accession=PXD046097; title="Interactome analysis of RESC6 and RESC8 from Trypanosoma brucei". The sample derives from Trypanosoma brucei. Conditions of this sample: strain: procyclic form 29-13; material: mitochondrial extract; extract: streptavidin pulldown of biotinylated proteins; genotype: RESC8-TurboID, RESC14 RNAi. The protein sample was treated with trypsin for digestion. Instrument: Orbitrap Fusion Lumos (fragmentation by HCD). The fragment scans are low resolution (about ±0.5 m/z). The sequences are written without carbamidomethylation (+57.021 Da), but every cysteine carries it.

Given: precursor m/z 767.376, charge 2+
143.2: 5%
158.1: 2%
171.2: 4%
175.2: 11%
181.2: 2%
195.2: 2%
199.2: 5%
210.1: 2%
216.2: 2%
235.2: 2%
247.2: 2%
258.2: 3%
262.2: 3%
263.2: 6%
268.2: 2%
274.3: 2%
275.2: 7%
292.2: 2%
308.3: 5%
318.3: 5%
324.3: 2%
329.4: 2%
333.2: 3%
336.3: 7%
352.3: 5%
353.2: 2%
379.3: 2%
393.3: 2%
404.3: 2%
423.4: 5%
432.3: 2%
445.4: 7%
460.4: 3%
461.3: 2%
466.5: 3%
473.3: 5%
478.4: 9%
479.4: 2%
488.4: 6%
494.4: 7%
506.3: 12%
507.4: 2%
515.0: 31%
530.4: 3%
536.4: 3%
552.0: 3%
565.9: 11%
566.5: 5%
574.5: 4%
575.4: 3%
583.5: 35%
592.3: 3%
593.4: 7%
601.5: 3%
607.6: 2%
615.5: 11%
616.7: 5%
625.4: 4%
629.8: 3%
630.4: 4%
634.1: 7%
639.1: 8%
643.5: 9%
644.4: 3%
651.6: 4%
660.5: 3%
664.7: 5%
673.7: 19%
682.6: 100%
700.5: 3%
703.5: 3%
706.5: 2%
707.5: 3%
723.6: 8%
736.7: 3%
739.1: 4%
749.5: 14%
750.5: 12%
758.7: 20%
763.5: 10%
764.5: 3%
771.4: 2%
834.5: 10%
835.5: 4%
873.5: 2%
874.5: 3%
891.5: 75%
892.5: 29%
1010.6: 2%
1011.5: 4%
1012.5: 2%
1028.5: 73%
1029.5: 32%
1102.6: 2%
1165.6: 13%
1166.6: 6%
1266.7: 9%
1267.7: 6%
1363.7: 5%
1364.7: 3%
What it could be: {"GLPTHHGAGNCVASR": 0.99}
PTMs: only the fixed ones | Chemical formula: C62H100N24O20S | Backbone bonds with an ion: 13 of 14 | Protein match: Uncharacterized protein (Tb10.389.1160, Q388Z1) | Organism: Trypanosoma brucei | Measured neutral mass: 1532.737 Da
Peak identities:
y1 +R	175.2
y2 +S	262.2
y3 +A	333.2
y4 +V	432.3
y5 +C	592.3
y6 +N	706.5
y7 +G	763.5
y8 +A	834.5
y9 +G	891.5
y10 +H	1028.5
y10²⁺	515.0
y11 +H	1165.6
y11²⁺	583.5
y12 +T	1266.7
y13 +P	1363.7
y13²⁺	682.6
b2 +GL	171.2
b3 +P	268.2
b5 +TH	506.3
b6 +H	643.5
b7 +G	700.5
b11	1102.6
y9-H2O	873.5
y9-NH3	874.5
y10-H2O	1010.6
y10-NH3	1011.5
y13-H2O²⁺	673.7
b5-H2O	488.4
b6-H2O	625.4
a2	143.2
a5	478.4
a6	615.5
precursor-H2O²⁺	758.7
b5 isotope	507.4
b6 isotope	644.4
y7 isotope	764.5
y8 isotope	835.5
y9 isotope	892.5
y10-NH3 isotope	1012.5
y10 isotope	1029.5
y11 isotope	1166.6
y12 isotope	1267.7
y13 isotope	1364.7